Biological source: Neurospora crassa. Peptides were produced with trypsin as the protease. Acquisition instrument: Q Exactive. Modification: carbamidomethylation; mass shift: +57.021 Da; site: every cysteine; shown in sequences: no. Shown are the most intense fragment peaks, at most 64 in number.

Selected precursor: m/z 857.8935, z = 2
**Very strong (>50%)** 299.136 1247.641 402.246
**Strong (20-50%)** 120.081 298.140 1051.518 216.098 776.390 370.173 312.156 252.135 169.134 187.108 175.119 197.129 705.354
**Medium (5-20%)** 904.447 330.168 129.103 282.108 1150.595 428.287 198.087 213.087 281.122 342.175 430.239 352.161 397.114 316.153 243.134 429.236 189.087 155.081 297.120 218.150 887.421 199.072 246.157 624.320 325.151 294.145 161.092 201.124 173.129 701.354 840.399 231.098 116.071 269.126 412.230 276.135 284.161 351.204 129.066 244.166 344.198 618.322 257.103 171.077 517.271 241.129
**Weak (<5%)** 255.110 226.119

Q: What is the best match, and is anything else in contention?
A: TNT(ph)APVFQASTDGVAR
Reliability: 0.98

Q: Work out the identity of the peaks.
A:
* 175.119 = y1
* 246.157 = y2
* 402.246 = y4
* 517.271 = y5
* 618.322 = y6
* 705.354 = y7
* 776.390 = y8
* 904.447 = y9
* 1051.518 = y10
* 1150.595 = y11
* 1247.641 = y12
* 624.320 = y12++
* 216.098 = b2
* 397.114 = b3
* 887.421 = y9-NH3
* 701.354 = y14-H3PO4++
* 198.087 = b2-H2O
* 199.072 = b2-NH3
* 299.136 = b3-H3PO4
* 370.173 = b4-H3PO4
* 161.092 = int. ST-CO
* 169.134 = int. PV-CO
* 171.077 = int. ST-H2O
* 189.087 = int. ST
* 197.129 = int. PV
* 276.135 = int. FQ
* 344.198 = int. PVF
* 120.081 = imm F

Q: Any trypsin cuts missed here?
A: Zero missed sites.

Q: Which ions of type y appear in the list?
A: y1, y2, y4, y5, y6, y7, y8, y9, y10, y11 and y12.

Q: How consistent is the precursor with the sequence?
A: The calculated m/z is 857.8934, so the error is +0.1 ppm.

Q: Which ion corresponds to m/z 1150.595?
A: The identity of the m/z 1150.595 peak is y11: the last 11 residues (VFQASTDGVAR), charge 1+.